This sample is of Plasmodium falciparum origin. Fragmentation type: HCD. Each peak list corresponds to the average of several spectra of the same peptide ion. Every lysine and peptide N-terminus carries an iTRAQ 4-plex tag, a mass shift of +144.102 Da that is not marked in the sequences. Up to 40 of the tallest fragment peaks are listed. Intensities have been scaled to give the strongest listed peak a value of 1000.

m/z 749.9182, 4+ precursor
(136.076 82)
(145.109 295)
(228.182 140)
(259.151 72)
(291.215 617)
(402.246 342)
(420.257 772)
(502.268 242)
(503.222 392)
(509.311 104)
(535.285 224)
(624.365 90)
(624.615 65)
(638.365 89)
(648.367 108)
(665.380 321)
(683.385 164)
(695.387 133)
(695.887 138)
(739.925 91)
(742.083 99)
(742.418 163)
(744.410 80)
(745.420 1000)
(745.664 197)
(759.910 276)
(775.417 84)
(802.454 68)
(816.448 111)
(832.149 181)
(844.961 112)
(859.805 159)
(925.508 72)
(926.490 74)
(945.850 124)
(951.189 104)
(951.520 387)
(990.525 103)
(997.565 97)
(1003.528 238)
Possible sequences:
1. NEDKIDKNEIGYQKPLDEK (prob. 0.99)
Modifications: only the fixed ones; Formula: C118[13C]15H218N31[15N]5O41; Share of listed intensity explained: 85%; Protein match: DNA/RNA-binding protein ALBA2 (ALBA2, Q8IDN4); Location: 141-159; Species: Plasmodium falciparum; Stretches of unproven order: E2-D3, I5-D6
Peak labels: y5 (745.42), y2 (420.26), y1 (291.22), b3 (503.22), y2-H2O (402.25), y13³⁺ (665.38), intact tag (145.11), b9²⁺ (759.91), b6²⁺ (502.27), b6 (1003.53), y3 (535.29), precursor-NH3⁴⁺ (745.66), y16³⁺ (832.15), y9²⁺ (683.39), b17³⁺ (859.81), b8²⁺ iso1 (695.89), b8²⁺ (695.39), b11²⁺ (844.96), b10²⁺ (816.45), y4 (648.37), y6²⁺ (509.31), b13²⁺ (990.53), y13²⁺ (997.57), y10²⁺ (739.93), y16⁴⁺ (624.37), b7²⁺ (638.37), b4 (775.42), immonium Y (136.08), b12²⁺ (926.49), b1 (259.15), y16⁴⁺ iso1 (624.62)